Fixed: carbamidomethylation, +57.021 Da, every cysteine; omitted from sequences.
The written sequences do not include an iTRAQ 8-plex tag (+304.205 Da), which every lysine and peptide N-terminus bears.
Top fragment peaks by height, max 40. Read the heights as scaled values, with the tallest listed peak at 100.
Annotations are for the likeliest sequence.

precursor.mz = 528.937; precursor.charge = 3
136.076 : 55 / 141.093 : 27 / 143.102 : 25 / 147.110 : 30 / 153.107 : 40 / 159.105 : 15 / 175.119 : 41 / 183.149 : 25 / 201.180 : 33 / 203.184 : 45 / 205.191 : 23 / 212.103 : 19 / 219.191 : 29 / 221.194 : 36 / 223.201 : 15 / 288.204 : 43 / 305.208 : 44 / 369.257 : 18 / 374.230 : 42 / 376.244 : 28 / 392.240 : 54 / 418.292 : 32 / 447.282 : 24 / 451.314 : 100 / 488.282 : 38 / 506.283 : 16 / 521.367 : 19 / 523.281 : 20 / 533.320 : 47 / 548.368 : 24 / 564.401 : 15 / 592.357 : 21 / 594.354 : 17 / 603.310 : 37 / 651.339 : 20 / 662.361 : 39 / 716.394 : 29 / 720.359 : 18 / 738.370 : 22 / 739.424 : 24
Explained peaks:
392.240	b(1)
288.204	y(2)
175.119	y(1)
488.282	y(4)
603.310	y(5)
716.394	y(6)
738.370	b(4)
523.281	b(2)
651.339	b(3)
720.359	b(4)-H2O
Sequence: SMQSMLDAEIR, probability 99%
Share of listed intensity explained: 26%
Backbone bonds with an ion: 9 of 10
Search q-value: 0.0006
Observed mass: 1583.789 Da
Cleavage: one end was not made by the enzyme
Residues whose order the peaks leave open: A8-E9

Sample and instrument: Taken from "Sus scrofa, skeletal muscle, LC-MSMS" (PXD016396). Sample from Sus scrofa domesticus. Conditions of this sample: run type: fraction series; strain: Duroc x Landrace x Large White crossbred; material: longissimus dorsi skeletal muscle; multiplexed diets: control (1.31% lysine), lysine deficiency (0.83% lysine), lysine rescue, pooled reference; fraction: 14. Proteins were digested with trypsin. Instrument = Orbitrap Fusion; fragmentation = HCD.